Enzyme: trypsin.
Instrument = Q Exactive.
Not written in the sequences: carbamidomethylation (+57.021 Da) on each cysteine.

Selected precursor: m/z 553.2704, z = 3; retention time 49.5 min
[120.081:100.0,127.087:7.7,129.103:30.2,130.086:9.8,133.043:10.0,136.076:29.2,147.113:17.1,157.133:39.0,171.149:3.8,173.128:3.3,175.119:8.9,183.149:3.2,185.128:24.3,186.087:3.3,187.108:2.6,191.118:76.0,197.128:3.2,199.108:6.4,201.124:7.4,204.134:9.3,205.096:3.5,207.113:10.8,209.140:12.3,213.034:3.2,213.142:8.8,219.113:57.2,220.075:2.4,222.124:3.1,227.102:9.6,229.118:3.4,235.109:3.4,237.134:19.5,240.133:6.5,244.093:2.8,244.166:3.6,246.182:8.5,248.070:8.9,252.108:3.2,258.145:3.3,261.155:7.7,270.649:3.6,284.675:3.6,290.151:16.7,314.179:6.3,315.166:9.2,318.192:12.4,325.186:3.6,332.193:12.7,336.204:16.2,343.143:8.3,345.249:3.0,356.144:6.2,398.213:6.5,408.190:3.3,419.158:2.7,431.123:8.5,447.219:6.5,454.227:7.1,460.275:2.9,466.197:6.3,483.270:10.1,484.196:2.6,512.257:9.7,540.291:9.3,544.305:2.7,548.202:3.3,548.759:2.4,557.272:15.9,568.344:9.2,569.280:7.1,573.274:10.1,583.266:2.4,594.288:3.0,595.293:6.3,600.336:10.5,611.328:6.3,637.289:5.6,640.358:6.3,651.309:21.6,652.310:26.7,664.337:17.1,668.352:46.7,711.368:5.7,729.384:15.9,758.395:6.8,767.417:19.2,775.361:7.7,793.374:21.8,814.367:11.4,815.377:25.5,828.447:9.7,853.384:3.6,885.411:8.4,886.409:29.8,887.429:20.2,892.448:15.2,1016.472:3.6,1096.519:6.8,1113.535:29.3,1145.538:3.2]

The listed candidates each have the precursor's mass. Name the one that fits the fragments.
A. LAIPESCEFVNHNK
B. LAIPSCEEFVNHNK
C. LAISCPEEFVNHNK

C; LAISCPEEFVNHNK.

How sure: 99%
Peaks accounted for: imm. F (120.08), y1-H2O (129.10), y1-NH3 (130.09), imm. C(cam) (133.04), y1 (147.11), a2 (157.13), b2 (185.13), y2 (261.16), int. PEE (356.14), y3 (398.21), y4 (512.26), y9-NH3++ (548.76), y9++ (557.27), y5-NH3 (594.29), y5 (611.33), y10++ (637.29), y6 (758.40), y7 (887.43), y8 (1016.47), y9-NH3 (1096.52), y9 (1113.54)
Probable second peptide in the scan: HVVFGQVVEGM(ox)DVVK (3+, m/z 553.62): b2 (237.13), y2 (246.18), b3 (336.20), y3 (345.25), y4 (460.28), b4 (483.27), b5 (540.29), y6 (664.34), b6 (668.35), b7 (767.42), y7 (793.37), y8 (892.45)